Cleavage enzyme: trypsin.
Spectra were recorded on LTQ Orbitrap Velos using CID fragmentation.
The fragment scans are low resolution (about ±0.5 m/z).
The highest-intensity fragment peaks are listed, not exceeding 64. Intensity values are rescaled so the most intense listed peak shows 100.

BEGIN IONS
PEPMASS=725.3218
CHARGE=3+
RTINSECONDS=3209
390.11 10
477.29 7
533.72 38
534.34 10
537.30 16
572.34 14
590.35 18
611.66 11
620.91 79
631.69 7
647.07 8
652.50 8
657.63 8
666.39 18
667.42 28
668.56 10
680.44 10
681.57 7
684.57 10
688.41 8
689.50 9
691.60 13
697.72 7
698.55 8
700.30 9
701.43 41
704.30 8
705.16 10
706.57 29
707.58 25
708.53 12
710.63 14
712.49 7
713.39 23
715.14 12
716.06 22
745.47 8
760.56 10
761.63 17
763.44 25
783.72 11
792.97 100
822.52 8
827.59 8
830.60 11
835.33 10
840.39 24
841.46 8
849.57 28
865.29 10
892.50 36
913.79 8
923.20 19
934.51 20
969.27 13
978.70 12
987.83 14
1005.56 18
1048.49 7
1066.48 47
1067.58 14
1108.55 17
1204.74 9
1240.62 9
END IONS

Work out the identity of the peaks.
537.30 is y5 | 666.39 is y6 +E | 840.39 is y7 +C(pam) | 1066.48 is y9 +PE | 533.72 is y9 2+ | 1240.62 is y10 +C(pam) | 620.91 is y10 2+ | 792.97 is y13 2+ +ESQ | 849.57 is y14 2+ +I | 923.20 is y15 2+ +F | 477.29 is b4 | 590.35 is b5 +I | 934.51 is b8 +ESQ | 1108.55 is b9 +C(pam) | 1048.49 is y9-H2O | 572.34 is b5-H2O | 701.43 is b6-H2O | 841.46 is y7 iso1 | 1067.58 is y9 iso1

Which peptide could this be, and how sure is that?
SLEFIESQC(pam)PEC(pam)EGGTFR, 0.99